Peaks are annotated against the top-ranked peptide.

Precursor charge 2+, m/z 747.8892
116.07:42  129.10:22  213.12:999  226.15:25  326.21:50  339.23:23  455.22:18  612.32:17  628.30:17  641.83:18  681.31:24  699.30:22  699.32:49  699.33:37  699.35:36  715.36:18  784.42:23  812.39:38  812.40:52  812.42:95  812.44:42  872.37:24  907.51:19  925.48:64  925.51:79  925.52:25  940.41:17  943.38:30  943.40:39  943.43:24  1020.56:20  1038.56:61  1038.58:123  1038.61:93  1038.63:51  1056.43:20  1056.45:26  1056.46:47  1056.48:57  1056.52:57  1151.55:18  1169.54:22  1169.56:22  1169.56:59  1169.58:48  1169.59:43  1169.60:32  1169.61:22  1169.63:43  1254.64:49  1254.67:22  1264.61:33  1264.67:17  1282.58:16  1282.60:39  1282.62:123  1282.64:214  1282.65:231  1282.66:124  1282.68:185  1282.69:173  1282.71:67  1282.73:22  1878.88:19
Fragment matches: 116.07 y1, 213.12 y2, 326.21 y3, 641.83 b12(2+), 872.37 b8, 943.40 b9, 1056.48 b10, 1151.55 b11-18, 1169.56 b11, 1254.64 a12, 1282.65 b12
Candidates:
#1 DEPKSGEEALIIPP	highly likely, 90%
PTMs: none | Share of listed intensity explained: 38% | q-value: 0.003 | From protein: Integral membrane protein 2B (ITM2B, Q9Y287) | Position in protein: 18-31 | Taxon: Homo sapiens

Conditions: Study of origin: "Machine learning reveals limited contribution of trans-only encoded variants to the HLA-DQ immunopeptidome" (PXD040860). Taxon: Homo sapiens. Recorded for this sample: run type: fraction series; strain: IHW09093; material: HLA-homozygous B lymphoblastoid cells; medium: RPMI with 15% fetal bovine serum and sodium pyruvate; extract: HLA-DQ-bound peptides (SPVL3 antibody affinity eluate); fraction: RP-HPLC fraction 21. No digest: the peptides were measured without adding a protease. Mass spectrometer: TripleTOF 5600.